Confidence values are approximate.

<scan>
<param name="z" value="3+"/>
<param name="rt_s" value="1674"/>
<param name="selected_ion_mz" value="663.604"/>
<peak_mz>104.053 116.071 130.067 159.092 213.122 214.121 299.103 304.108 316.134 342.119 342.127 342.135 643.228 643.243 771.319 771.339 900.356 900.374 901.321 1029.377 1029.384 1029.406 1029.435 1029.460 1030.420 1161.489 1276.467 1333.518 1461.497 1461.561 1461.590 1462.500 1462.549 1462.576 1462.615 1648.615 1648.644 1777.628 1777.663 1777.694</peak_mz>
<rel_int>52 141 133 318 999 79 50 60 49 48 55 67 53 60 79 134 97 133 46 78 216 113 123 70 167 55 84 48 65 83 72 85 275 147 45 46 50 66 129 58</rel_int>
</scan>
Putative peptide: KPEDWDEEMDGEWEPP 0.90
Mods: none
Calculated monoisotopic mass: 1987.7782 Da
Intensity explained: 42%
Bond coverage: 6 of 15
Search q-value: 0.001
Organism: Homo sapiens
Precursor neutral mass: 1987.790 Da
Peak annotations: y2 (213.122) | W immonium (159.092) | y1 (116.071) | b6 (771.339) | b7 (900.374) | b8 (1029.406) | b12 (1461.561) | M immonium (104.053)

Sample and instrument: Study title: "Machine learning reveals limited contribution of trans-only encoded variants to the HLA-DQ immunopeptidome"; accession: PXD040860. Organism of origin: Homo sapiens. The sample: run type: fraction series; strain: IHW09031; material: HLA-homozygous B lymphoblastoid cells; medium: RPMI with 15% fetal bovine serum and sodium pyruvate; extract: HLA-DQ-bound peptides (SPVL3 antibody affinity eluate); fraction: RP-HPLC fraction 23. The peptides were not produced by a protease digestion step. MS/MS acquired on TripleTOF 5600.